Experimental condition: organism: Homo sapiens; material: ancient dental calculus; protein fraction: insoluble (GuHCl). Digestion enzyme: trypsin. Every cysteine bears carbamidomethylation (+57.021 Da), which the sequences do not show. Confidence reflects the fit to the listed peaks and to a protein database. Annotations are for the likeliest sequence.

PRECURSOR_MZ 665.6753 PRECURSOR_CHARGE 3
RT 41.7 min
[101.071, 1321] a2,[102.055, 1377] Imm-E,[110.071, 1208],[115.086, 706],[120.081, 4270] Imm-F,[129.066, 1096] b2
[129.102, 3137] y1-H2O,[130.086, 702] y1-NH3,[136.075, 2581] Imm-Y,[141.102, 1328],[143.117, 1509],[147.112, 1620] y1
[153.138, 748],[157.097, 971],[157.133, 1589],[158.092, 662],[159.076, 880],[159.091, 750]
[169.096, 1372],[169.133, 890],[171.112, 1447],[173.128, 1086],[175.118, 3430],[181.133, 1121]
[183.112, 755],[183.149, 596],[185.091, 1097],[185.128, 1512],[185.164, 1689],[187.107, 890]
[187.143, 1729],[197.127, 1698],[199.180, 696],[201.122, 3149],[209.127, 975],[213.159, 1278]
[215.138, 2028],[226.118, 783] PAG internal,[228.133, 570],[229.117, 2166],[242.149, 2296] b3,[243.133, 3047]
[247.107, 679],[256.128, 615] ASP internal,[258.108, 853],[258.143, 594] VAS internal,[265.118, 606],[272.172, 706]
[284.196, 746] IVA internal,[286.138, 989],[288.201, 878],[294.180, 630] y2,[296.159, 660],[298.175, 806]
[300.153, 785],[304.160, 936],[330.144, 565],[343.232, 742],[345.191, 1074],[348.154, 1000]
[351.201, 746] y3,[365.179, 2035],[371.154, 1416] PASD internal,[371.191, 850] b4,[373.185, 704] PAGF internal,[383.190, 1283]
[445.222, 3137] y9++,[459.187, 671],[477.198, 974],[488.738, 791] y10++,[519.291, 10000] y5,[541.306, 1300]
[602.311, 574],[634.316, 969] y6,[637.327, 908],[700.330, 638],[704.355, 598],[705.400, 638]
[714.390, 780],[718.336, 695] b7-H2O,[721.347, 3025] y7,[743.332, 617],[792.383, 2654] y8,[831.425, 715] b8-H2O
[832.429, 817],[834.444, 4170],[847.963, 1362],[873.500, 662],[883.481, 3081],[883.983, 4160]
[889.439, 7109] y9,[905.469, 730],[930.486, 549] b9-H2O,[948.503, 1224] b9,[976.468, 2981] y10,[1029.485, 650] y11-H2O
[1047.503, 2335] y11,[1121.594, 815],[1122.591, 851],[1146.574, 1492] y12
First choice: GALEYTTIVASPASDPAGFK
Match probability: 0.99
Mods: none | Formula: C90H139N21O30 | Monoisotopic mass: 1993.9997 Da | Mass error: +2.2 ppm